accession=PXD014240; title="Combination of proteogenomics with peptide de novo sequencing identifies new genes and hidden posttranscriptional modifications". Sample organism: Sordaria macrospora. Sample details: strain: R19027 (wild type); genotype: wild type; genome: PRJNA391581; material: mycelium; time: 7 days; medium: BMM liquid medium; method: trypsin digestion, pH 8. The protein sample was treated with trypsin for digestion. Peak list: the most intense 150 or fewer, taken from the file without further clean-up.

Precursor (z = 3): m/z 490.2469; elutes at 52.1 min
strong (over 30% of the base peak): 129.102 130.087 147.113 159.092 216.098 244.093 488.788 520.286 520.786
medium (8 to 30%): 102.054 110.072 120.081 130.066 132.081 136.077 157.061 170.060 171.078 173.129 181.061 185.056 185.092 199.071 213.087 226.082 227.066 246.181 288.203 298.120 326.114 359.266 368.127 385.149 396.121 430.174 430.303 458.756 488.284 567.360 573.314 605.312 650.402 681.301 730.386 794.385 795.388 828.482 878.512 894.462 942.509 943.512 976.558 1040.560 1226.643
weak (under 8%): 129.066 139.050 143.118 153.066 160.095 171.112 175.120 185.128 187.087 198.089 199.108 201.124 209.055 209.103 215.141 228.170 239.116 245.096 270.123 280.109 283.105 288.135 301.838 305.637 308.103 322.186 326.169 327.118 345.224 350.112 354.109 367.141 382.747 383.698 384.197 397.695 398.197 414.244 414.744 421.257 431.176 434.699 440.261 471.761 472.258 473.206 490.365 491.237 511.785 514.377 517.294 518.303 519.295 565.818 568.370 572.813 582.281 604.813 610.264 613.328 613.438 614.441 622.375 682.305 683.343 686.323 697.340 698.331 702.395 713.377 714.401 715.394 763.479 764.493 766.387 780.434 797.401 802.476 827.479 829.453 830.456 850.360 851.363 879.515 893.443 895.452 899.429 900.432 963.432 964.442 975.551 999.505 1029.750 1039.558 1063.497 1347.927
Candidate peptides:
  NEWPDLM[+15.9949]HALVK [very high, 99%]
PTMs: oxidation on M7 | Error: +0.6 ppm | Explained intensity: 45% | Backbone bonds with an ion: 10 of 11 | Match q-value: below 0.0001 | Source protein: Importin-95 (SMACR_05454, A0A8S8ZI08) | Location: 130-141 | Neutral mass: 1467.719 Da | Order not fixed by the main ion series: N1-E2
Labelled peaks: imm H = 110.07, y1-H2O = 129.10, y1-NH3 = 130.09, y1 = 147.11, imm W = 159.09, imm W 13C = 160.10, a2 = 216.10, b2-H2O = 226.08, b2-NH3 = 227.07, y2-H2O = 228.17, b2 = 244.09, b2 13C = 245.10, y2 = 246.18, internal HAL = 322.19, y3 = 359.27, y7^2 = 414.24, internal HALV = 421.26, b3 = 430.17, y4 = 430.30, b3 13C = 431.18, y8^2 = 471.76, internal PDLM[+15.9949] = 473.21, y9-CH4SO^2 = 488.28, y9^2 = 520.29, y5 = 567.36, y10-NH3^2 = 604.81, internal PDLM[+15.9949]H = 610.26, y10^2 = 613.33, y6-CH4SO = 650.40, internal PDLM[+15.9949]HA = 681.30, internal PDLM[+15.9949]HA 13C = 682.31, y6 = 714.40, y7-CH4SO = 763.48, y7 = 827.48, y8-CH4SO = 878.51, y8-CH4SO 13C = 879.52, y8 = 942.51, y8 13C = 943.51, y9 = 1039.56